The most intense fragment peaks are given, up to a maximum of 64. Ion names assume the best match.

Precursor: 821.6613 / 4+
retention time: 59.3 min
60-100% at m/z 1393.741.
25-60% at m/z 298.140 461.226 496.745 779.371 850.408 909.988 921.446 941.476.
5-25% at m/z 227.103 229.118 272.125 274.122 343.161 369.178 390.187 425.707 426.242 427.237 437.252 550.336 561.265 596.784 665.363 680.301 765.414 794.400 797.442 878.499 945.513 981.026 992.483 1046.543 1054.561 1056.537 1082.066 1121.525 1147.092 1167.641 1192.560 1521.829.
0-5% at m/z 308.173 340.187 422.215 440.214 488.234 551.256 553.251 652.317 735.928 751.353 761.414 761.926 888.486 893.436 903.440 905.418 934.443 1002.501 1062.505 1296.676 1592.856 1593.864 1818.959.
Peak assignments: 1393.741 -> y11, 909.988 -> y15^2, 850.408 -> b8, 921.446 -> b9, 298.140 -> internal-APE, 461.226 -> b9^2, 941.476 -> y7, 779.371 -> b7, 496.745 -> b10^2, 425.707 -> b8^2, 227.103 -> internal-PE, 561.265 -> b11^2, 992.483 -> b10, 1192.560 -> b12, 596.784 -> b12^2, 550.336 -> y4, 680.301 -> b6, 1054.561 -> y8, 1121.525 -> b11, 794.400 -> y6, 945.513 -> y16^2, 981.026 -> y17^2, 665.363 -> y5, 1046.543 -> y18^2, 272.125 -> internal-AAE, 1082.066 -> y19^2, 274.122 -> internal-AMA, 343.161 -> internal-VNE, 390.187 -> b7^2, 437.252 -> y3, 369.178 -> internal-AAPE, 1521.829 -> y12, 1167.641 -> y9, 229.118 -> internal-EV, 1818.959 -> y15, 308.173 -> b3, 422.215 -> b4, 761.414 -> y12^2, 1296.676 -> y10, 551.256 -> b5, 340.187 -> internal-PEI, 1593.864 -> y13 M+1, 488.234 -> b10-NH3^2, 903.440 -> b9-H2O, 1592.856 -> y13
Call: AHVNEEVAAAEAMAAPEAKPEILFEDIYVR
Estimated confidence: 99%
Also possible: none found
Mods: none
Molecular formula: C146H227N37O47S
Error: -2.1 ppm
Protein match: Pyruvate dehydrogenase E1 component subunit alpha (FUG_LOCUS407464, A0A2H3HTB8)
Protein positions: 361-390
Taxon: Gibberella zeae
Residues whose order the peaks leave open: A1-V3, P16-E17, Y28-R30

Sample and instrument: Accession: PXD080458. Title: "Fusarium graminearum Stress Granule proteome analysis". organism=Fusarium graminearum. Stress granule-enriched fraction separated by SDS-PAGE; bands excised and trypsin digested; EASY-nLC-1000 with PepMap C18, 90 min gradient; Q Exactive, positive mode, data-dependent top-10 HCD. Digestion protease: trypsin. Mass spectrometer: Q Exactive.